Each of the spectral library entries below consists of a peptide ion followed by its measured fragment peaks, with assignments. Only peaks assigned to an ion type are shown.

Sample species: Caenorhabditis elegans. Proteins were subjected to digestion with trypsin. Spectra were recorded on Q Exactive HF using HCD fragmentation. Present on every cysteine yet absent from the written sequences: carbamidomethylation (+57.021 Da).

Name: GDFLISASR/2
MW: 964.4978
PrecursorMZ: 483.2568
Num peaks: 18
86.097 260 Imm-L/I
120.081 999 Imm-F
145.061 22 a2
158.092 27 y1-NH3
173.056 30 b2
175.119 109 y1
233.164 114 FL-CO internal
245.126 21 y2-NH3
261.159 38 FL internal
320.124 343 b3
333.188 90 y3
403.195 23 y4-NH3
405.214 25 a4
420.220 517 y4
433.209 31 b4
533.304 617 y5
646.389 165 y6
793.459 24 y7
ID confidence: high, 99%